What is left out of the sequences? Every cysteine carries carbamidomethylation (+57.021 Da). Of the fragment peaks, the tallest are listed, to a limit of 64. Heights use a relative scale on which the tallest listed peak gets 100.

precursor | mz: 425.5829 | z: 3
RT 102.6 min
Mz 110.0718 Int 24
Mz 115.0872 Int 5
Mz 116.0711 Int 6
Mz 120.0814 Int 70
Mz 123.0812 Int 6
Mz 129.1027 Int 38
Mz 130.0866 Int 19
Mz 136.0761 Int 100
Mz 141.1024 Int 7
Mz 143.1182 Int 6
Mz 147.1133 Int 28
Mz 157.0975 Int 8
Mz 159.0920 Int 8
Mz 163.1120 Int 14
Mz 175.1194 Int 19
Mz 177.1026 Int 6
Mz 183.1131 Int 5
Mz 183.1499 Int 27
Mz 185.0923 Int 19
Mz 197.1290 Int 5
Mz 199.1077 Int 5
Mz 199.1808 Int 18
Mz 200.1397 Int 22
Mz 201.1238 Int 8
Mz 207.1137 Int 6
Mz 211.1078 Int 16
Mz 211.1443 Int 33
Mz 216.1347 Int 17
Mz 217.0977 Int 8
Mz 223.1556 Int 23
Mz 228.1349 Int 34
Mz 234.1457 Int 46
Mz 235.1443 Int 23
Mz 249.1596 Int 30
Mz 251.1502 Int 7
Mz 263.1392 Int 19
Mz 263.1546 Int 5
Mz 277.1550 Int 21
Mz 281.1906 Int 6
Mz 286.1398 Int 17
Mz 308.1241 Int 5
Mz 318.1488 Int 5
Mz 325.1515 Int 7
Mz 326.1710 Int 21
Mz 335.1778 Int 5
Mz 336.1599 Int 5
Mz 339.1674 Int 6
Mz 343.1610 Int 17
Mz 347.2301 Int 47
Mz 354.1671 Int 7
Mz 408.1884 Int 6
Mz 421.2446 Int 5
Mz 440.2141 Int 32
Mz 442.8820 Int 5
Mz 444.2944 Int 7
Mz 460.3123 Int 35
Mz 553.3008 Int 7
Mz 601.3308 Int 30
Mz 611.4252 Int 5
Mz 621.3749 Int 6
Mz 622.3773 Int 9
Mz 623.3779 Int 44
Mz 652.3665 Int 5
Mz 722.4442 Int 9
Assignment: NLDPLVYLLSK (99%)
PTMs: none | Formula: C60H99N13O17 | Matched intensity: 64% | Cleavages seen: 9 of 10 | Protein match: Gamma-tubulin complex component 2 (TUBGCP2, Q9BSJ2)
Peaks accounted for: {"136.0761": "imm Y", "347.2301": "y3", "234.1457": "y2", "623.3779": "y5", "129.1027": "y1-H2O", "460.3123": "y4", "228.1349": "b2", "211.1443": "int. PL", "440.2141": "b4", "249.1596": "int. YL-CO", "147.1133": "y1", "183.1499": "int. PL-CO", "235.1443": "int. VY-CO", "200.1397": "a2", "277.1550": "int. YL", "326.1710": "int. LDP", "130.0866": "y1-NH3", "263.1392": "int. VY", "216.1347": "y2-H2O", "343.1610": "b3", "211.1078": "b2-NH3", "722.4442": "y6", "201.1238": "int. LS", "553.3008": "b5", "325.1515": "b3-H2O", "183.1131": "int. LS-H2O", "652.3665": "b6"}

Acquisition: The sample comes from Homo sapiens. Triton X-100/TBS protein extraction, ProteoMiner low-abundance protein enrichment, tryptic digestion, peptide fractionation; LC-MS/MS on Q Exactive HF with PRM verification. Sample details: material: bladder tissue; method: LC-MS/MS, Q Exactive HF. Proteolysis was carried out with trypsin. How were the ions fragmented? By HCD.